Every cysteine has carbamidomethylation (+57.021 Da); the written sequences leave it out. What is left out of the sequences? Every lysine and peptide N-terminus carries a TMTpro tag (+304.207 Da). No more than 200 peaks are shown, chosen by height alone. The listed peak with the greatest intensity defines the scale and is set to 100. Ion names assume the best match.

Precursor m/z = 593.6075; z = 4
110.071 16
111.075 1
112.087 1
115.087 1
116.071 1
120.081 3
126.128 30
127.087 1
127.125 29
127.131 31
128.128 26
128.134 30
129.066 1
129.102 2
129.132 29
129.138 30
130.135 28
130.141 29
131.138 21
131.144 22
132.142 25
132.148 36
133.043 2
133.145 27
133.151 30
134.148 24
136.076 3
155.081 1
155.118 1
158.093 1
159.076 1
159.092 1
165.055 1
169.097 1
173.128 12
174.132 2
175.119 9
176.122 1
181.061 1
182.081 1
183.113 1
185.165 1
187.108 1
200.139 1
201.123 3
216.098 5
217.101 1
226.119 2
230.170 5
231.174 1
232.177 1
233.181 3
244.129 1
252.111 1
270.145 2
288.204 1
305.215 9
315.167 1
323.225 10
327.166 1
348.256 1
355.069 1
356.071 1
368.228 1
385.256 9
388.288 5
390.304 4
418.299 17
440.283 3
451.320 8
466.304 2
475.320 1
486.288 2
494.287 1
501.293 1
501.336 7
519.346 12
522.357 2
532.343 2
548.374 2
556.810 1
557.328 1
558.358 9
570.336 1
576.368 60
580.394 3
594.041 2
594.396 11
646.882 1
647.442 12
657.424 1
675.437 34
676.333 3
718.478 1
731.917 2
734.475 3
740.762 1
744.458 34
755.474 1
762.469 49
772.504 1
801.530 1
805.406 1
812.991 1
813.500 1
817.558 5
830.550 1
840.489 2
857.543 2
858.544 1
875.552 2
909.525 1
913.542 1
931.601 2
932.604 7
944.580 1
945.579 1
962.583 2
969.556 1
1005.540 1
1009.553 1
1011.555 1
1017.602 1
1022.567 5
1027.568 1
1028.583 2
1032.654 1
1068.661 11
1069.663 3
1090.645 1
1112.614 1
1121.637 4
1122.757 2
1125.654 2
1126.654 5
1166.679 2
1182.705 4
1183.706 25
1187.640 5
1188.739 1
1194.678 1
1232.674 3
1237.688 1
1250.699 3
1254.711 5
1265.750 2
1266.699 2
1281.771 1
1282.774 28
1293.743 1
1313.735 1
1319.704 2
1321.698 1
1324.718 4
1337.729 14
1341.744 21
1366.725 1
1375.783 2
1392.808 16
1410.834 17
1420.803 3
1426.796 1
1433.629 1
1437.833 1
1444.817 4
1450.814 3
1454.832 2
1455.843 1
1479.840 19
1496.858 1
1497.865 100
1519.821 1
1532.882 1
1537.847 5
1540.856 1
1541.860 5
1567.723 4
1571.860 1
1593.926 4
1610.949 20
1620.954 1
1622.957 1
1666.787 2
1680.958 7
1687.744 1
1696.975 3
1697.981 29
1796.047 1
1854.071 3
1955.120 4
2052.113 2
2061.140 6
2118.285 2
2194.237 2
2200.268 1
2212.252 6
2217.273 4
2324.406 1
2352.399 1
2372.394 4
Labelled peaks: 576.368: b3, 762.469: b5, 132.148: tag reporter, 744.458: b5-H2O, 675.437: b4, 127.131: tag reporter, 133.151: tag reporter, 126.128: tag reporter, 128.134: tag reporter, 129.138: tag reporter, 127.125: tag reporter, 130.141: tag reporter, 129.132: tag reporter, 130.135: tag reporter, 133.145: tag reporter, 128.128: tag reporter, 132.142: tag reporter, 134.148: tag reporter, 131.144: tag reporter, 131.138: tag reporter, 1479.840: y10-NH3, 418.299: b1, 110.071: imm H, 1392.808: y9-NH3, 519.346: b2, 173.128: internal SI-CO, 647.442: a4, 1068.661: y6, 305.215: tag ion, 558.358: b3-H2O, 175.119: y1, 385.256: y3, 501.336: b2-H2O, 216.098: internal SQ, 817.558: y4, 1182.705: y7, 390.304: a1, 201.123: internal SI, 1696.975: y12, 1069.663: y6 iso1, 734.475: a5, 962.583: b7, 857.543: b6-H2O, 226.119: internal GVS-H2O, 466.304: y5^2+, 875.552: b6, 548.374: a3, 931.601: y5, 174.132: internal SI-CO iso1, 169.097: internal VS-H2O, 1090.645: b8, 1496.858: y10, 368.228: y3-NH3, 252.111: internal NH, 1281.771: y8, 187.108: internal VS, 183.113: internal SI-H2O, 111.075: imm H iso1, 159.076: internal TG, 315.167: internal SQV, 1796.047: y13, 217.101: internal SQ iso1, 158.093: y1-NH3, 176.122: y1 iso1, 858.544: b6-H2O iso1, 288.204: y2, 112.087: imm R-NH3, 244.129: internal GVS, 657.424: b4-H2O, 944.580: b7-H2O
Proposed sequence: LTGVSISQVNHNKPLR (prob. 99%)
Elemental formula: C92[13C]14H181N27[15N]4O29 | Calculated mass: 2370.3993 Da | Cleavages seen: 15 of 15 | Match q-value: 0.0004 | Precursor neutral mass: 2370.401 Da | Order not fixed by the main ion series: none

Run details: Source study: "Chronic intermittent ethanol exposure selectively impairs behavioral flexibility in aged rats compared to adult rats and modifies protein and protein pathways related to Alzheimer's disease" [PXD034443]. The analysed material came from Rattus norvegicus. Sample conditions: material: hippocampus; time: young adult (8 weeks old at start); tmt mix: ethanol gavage and water gavage rats; fraction: 19. Enzyme used for proteolysis: trypsin. These spectra were measured on Q Exactive HF.